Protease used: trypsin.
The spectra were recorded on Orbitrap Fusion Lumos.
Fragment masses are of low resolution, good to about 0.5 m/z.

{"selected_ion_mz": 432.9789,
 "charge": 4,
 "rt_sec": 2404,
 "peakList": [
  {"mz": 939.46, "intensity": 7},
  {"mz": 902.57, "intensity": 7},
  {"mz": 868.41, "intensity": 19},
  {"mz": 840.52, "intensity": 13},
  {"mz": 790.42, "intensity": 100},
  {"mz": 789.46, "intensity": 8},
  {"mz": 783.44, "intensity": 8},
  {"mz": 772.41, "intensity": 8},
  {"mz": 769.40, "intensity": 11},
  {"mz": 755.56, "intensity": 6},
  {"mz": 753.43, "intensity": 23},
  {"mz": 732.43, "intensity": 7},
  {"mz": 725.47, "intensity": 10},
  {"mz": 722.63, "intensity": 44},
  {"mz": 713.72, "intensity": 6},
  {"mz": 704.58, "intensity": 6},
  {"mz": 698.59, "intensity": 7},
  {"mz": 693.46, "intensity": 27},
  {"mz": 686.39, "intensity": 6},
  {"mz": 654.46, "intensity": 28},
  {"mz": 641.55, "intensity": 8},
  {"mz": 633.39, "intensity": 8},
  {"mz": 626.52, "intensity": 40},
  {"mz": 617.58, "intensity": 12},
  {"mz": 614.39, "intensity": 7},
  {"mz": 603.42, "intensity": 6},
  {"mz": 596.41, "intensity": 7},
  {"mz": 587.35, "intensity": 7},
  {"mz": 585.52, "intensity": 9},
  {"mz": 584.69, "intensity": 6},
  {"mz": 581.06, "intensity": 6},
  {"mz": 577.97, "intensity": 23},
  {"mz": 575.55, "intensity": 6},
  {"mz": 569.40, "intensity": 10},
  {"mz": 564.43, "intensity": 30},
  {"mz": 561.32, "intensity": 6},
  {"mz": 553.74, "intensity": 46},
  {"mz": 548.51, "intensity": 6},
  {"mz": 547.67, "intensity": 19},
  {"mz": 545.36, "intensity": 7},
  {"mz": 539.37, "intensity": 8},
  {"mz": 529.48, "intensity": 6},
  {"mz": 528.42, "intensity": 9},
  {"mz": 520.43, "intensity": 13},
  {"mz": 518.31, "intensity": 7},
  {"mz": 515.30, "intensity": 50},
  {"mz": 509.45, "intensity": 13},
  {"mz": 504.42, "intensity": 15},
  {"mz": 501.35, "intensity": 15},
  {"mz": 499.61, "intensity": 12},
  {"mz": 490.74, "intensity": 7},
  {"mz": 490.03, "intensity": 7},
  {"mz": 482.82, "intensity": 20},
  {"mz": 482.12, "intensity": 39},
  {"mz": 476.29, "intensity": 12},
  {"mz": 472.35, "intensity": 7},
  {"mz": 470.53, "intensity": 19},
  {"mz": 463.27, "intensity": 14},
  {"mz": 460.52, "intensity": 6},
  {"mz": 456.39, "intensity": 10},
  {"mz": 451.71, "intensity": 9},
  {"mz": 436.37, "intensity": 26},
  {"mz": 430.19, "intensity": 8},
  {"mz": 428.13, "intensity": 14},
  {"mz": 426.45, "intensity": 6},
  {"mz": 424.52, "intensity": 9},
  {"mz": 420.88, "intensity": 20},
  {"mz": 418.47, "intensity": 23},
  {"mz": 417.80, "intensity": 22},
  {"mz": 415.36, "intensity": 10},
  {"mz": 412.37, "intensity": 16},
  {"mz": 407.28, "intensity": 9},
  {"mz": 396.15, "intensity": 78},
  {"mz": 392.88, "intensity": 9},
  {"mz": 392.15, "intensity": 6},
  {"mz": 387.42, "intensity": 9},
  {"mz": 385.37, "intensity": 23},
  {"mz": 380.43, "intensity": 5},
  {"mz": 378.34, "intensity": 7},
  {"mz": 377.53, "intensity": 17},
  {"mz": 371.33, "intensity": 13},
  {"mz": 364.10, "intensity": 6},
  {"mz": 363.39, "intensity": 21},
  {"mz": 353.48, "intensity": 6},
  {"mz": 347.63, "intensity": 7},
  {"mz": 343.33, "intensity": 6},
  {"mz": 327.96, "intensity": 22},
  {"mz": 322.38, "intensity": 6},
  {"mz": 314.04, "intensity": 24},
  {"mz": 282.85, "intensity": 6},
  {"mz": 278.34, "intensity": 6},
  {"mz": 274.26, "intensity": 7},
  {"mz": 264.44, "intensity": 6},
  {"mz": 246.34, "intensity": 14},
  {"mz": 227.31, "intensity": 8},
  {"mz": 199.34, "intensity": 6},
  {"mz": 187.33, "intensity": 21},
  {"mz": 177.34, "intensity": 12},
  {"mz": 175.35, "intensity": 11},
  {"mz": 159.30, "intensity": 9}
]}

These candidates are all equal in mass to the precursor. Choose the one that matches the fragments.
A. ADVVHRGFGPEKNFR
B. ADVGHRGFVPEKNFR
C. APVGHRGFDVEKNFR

Option B. Totals of matched b and y ions: 23 for A, 26 for B and 12 for C.

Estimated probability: 99%
Peak identities: y1 = 175.35 | y2 = 322.38 | b4 = 343.33 | y6^2+ = 396.15 | b8^2+ = 420.88 | y3 = 436.37 | b9^2+ = 470.53 | y12^3+ = 482.12 | y13^3+ = 515.30 | y14^3+ = 553.74 | y4 = 564.43 | y5 or b7 = 693.46 | b13^2+ = 704.58 | y12^2+ = 722.63 | y6 = 790.42 | b8 = 840.52